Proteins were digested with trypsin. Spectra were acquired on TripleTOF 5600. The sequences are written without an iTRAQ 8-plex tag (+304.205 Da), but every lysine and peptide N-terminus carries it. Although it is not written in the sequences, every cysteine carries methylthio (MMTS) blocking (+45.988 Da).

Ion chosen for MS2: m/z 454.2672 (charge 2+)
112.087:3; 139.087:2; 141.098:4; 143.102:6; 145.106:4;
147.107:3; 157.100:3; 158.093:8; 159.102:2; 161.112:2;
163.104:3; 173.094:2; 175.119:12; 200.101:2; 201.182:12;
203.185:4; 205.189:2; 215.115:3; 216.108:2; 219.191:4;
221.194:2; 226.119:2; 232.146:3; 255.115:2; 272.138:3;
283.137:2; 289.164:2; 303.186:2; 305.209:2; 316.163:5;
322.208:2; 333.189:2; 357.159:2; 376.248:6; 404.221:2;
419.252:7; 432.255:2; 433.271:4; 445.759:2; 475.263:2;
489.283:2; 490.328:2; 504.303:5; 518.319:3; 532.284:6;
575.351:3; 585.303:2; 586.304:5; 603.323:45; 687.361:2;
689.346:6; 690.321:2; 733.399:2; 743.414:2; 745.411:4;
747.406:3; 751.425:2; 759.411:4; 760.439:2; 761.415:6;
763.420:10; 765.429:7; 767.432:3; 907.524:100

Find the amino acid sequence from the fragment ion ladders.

The neutral mass of the precursor (m/z 454.2672, 2+) is 906.520 Da.

y series from the C-terminal end, starting value H2O + H+ (19.018):
y1 175.119: +156.101 = R
y3 333.189: +158.070 = possibly A + S, or G + T (order not shown)
y4 404.221: +71.032 = A
y5 475.263: +71.042 = A
y6 532.284: +57.021 = G
Taking the last y ion from MH+ leaves 375.24 = A with the terminal +304.21

b series read N-terminus first; origin at a proton (1.007):
b1 376.248: +375.241 = A with the terminal +304.21
b2 433.271: +57.023 = G
b3 504.303: +71.032 = A
b4 575.351: +71.048 = A
Step from the final b ion to the whole peptide (MH+ - H2O): 314.17 = unidentified residues

Result: AGAA{158.070}R, incomplete where a mass is shown.

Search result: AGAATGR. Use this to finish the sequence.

The gap of 158.070 is TG, calculated 158.069.
Calculated mass 906.519 Da; observed 906.520 Da.

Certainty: high
Fragment ions: [(112.087, "immonium R-NH3"), (158.093, "y1-NH3"), (175.119, "y1"), (215.115, "y2-NH3"), (316.163, "y3-NH3"), (333.189, "y3"), (376.248, "b1"), (404.221, "y4"), (433.271, "b2"), (445.759, "precursor-NH3 2+"), (475.263, "y5"), (504.303, "b3"), (532.284, "y6"), (575.351, "b4"), (907.524, "precursor")]